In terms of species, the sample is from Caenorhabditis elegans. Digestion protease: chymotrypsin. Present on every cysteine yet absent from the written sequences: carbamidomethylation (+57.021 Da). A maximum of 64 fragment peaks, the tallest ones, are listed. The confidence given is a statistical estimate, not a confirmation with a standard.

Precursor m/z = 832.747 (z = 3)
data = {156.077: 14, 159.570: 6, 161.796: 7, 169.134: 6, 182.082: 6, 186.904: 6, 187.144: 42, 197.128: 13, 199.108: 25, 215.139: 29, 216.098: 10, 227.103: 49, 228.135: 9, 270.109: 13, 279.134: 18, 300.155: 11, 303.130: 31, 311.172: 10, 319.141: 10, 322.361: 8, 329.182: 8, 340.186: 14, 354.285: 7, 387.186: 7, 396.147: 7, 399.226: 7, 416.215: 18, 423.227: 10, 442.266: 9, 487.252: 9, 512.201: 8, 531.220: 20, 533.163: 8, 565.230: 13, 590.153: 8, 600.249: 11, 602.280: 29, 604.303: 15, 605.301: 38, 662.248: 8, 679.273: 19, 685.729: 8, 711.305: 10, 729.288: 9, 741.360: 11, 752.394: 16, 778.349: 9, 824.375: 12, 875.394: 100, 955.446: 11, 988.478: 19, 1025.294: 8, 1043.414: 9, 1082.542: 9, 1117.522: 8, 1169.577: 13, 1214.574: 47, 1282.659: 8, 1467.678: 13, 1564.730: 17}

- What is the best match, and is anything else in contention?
  TILNENKPGDSIPELPVNCEEK - high

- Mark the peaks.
  875.394 (y7); 1214.574 (y10); 187.144 (a2); 215.139 (b2); 988.478 (y8); 679.273 (y5); 340.186 (internal IPE); 270.109 (internal PGD); 565.230 (y4); 1169.577 (b11); 197.128 (b2-18); 600.249 (internal PVNCE); 311.172 (internal PVN); 442.266 (b4); 729.288 (internal PVNCEE); 1082.542 (b10); 1117.522 (y9); 662.248 (y5-17); 1282.659 (b12); 533.163 (internal NCEE); 387.186 (y3-18)

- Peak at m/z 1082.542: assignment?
  The signal at m/z 1082.542 corresponds to b10, namely the first 10 residues (TILNENKPGD), charge 1+.

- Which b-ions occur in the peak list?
  b2, b4, b10, b11 and b12.

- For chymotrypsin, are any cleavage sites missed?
  1; cleavage was missed after L3.